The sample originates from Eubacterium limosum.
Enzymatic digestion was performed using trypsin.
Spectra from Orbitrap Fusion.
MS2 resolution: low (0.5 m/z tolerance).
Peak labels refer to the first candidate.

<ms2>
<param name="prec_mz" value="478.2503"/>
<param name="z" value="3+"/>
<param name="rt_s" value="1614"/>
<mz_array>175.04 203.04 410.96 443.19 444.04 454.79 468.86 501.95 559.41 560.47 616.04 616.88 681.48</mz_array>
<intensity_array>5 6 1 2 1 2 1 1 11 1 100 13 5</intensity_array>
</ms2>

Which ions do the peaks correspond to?
559.41 (y10++), 616.04 (y11++ +I), 681.48 (y12++ +M), 454.79 (y12+++), 203.04 (b2 +AM), 175.04 (a2)

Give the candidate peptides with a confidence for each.
  AMIDDAEEKGLLK - 99%

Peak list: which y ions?
y10, y11 and y12.

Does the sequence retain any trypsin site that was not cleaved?
No cut occurred after K9, so the count is 1.

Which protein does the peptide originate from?
Cysteine synthase (B2M23_08270, A0AAC9QTX2), residues 53 to 65 (other genes whose proteins hold it: 2).